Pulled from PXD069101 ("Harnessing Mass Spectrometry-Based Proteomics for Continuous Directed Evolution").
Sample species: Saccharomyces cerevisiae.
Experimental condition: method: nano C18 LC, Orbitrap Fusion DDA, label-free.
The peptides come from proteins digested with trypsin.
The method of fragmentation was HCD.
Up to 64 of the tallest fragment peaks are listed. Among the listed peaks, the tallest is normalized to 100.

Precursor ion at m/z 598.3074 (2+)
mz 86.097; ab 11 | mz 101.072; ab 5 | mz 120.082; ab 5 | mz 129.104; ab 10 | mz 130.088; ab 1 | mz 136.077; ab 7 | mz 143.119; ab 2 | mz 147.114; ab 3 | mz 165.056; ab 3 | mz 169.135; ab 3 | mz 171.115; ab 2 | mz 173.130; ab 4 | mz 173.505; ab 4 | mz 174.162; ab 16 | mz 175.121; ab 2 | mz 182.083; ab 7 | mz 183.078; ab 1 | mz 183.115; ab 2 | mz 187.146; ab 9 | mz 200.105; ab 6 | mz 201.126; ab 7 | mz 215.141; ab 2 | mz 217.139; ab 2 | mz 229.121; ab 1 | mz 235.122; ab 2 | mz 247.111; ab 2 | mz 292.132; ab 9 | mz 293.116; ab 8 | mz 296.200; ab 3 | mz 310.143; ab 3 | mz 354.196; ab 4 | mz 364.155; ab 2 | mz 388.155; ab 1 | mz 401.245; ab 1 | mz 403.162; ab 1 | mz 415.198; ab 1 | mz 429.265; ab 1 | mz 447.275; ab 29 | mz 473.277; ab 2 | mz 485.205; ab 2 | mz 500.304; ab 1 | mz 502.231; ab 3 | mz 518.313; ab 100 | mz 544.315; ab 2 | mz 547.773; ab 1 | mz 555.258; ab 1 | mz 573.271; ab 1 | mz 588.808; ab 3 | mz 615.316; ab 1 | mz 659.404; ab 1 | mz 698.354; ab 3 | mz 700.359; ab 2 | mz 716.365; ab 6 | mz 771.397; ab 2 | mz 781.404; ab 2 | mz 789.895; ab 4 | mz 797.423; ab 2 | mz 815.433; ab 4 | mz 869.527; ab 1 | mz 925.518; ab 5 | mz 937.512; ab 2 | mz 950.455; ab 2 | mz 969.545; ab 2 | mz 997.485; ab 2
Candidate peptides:
1. VTISGSGNVAQY [99%]
PTMs: none | Chemical formula: C51H82N14O19 | Bonds covered: 6 of 11 | Cleavage: one end was not made by the enzyme
Fragment annotation:
m/z 86.097: L/I immonium
m/z 101.072: Q immonium
m/z 136.077: Y immonium
m/z 173.130: a2
m/z 182.083: y1
m/z 183.115: b2-18
m/z 201.126: b2
m/z 292.132: y2-18
m/z 293.116: y2-17
m/z 296.200: b3-18
m/z 310.143: y2
m/z 364.155: y3-17
m/z 401.245: b4
m/z 698.354: b8-18
m/z 716.365: b8
m/z 797.423: b9-18
m/z 815.433: b9